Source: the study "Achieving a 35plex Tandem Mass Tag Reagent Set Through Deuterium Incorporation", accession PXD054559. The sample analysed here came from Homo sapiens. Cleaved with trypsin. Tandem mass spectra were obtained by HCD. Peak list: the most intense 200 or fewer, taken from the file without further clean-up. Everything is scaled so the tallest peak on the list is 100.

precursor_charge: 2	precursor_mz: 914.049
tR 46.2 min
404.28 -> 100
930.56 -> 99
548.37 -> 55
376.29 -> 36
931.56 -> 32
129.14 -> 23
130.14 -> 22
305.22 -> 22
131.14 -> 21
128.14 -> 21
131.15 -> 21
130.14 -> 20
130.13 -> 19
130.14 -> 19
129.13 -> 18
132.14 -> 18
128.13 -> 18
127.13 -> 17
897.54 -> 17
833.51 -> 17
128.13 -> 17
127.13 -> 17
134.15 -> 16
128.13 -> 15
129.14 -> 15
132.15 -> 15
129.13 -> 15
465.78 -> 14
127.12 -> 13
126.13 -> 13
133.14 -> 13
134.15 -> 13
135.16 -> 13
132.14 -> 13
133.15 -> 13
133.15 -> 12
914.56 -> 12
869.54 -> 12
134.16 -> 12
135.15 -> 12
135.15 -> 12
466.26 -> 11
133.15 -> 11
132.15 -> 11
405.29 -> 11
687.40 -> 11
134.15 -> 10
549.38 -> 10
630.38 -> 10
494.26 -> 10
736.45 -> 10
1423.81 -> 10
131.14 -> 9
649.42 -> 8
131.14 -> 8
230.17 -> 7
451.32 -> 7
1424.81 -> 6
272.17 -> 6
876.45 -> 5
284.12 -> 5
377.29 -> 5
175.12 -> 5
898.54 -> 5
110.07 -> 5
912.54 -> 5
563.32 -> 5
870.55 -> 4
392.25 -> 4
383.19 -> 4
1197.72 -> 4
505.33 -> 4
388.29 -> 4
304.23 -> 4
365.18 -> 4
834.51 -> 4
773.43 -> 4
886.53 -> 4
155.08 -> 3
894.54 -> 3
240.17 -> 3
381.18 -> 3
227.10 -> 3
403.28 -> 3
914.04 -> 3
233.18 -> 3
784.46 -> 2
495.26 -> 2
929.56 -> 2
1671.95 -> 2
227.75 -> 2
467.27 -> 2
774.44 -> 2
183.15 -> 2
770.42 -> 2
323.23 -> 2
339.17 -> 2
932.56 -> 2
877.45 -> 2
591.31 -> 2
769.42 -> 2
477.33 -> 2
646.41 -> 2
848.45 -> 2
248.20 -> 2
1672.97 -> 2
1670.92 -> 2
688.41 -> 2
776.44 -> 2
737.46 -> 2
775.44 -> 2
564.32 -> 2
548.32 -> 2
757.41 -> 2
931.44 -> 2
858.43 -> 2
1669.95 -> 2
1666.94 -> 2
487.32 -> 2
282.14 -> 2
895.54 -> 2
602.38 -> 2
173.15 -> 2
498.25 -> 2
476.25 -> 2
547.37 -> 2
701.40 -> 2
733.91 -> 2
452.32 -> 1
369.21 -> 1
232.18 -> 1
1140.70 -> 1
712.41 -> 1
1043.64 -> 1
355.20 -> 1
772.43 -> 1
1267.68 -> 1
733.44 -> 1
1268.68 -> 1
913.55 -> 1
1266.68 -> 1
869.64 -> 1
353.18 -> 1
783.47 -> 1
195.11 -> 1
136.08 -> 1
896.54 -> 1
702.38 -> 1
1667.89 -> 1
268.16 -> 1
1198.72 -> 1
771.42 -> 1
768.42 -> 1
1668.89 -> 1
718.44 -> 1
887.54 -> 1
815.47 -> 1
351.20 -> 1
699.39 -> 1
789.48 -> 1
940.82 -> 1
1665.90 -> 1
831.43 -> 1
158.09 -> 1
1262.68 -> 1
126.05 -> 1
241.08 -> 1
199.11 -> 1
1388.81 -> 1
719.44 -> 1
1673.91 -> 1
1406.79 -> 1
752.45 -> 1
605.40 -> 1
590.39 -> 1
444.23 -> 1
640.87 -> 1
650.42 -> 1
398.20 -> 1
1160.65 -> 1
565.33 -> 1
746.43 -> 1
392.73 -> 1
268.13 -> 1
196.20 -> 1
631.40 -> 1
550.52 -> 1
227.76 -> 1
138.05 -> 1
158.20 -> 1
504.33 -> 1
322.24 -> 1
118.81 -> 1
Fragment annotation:
| m/z | ion |
|---|---|
| 451.32 | y1 |
| 548.37 | y2 |
| 649.42 | y3 |
| 736.45 | y4 |
| 833.51 | y5 |
| 930.56 | y6 |
| 465.78 | y6++ |
| 1043.64 | y7 |
| 1140.70 | y8 |
| 1197.72 | y9 |
| 1423.81 | y11 |
| 712.41 | y11++ |
| 404.28 | b1 |
| 630.38 | b3 |
| 687.40 | b4 |
| 784.46 | b5 |
| 897.54 | b6 |
| 718.44 | y4-H2O |
| 1406.79 | y11-NH3 |
| 376.29 | a1 |
| 602.38 | a3 |
| 869.54 | a6 |
| 155.08 | int GP |
| 195.11 | int PP |
| 199.11 | int TP |
| 227.10 | int PE |
| 268.16 | int GPI |
| 282.14 | int PPS |
| 284.12 | int PEG |
| 381.18 | int PEGP |
| 383.19 | int PPST |
| 494.26 | int PEGPI |
| 591.31 | int PEGPIP |
| 305.22 | whole tag |
| 126.13 | reporter ion |
| 127.12 | reporter ion |
| 127.13 | reporter ion |
| 127.13 | reporter ion |
| 128.13 | reporter ion |
| 128.13 | reporter ion |
| 128.13 | reporter ion |
| 128.14 | reporter ion |
| 129.13 | reporter ion |
| 129.13 | reporter ion |
| 129.14 | reporter ion |
| 129.14 | reporter ion |
| 130.13 | reporter ion |
| 130.14 | reporter ion |
| 130.14 | reporter ion |
| 130.14 | reporter ion |
| 131.14 | reporter ion |
| 131.14 | reporter ion |
| 131.14 | reporter ion |
| 131.15 | reporter ion |
| 132.14 | reporter ion |
| 132.14 | reporter ion |
| 132.15 | reporter ion |
| 132.15 | reporter ion |
| 133.14 | reporter ion |
| 133.15 | reporter ion |
| 133.15 | reporter ion |
| 133.15 | reporter ion |
| 134.15 | reporter ion |
| 134.15 | reporter ion |
| 134.15 | reporter ion |
| 134.16 | reporter ion |
| 135.15 | reporter ion |
| 135.15 | reporter ion |
| 135.16 | reporter ion |
| 377.29 | a1 isotope |
| 405.29 | b1 isotope |
| 452.32 | y1 isotope |
| 495.26 | int PEGPI isotope |
| 549.38 | y2 isotope |
| 650.42 | y3 isotope |
| 688.41 | b4 isotope |
| 737.46 | y4 isotope |
| 834.51 | y5 isotope |
| 870.55 | a6 isotope |
| 898.54 | b6 isotope |
| 931.56 | y6 isotope |
| 932.56 | y6 2nd isotope |
| 1198.72 | y9 isotope |
| 1424.81 | y11 isotope |
Best hit: (+304.21)-VPEGPIPPSTPK(+304.21), probability 99%
Formula: C72[13C]14H141N15[15N]4O23
Bonds covered: 10 of 11
Source protein: Beta-galactosidase (GLB1, P16278)
Location: 360-371
Organism: Homo sapiens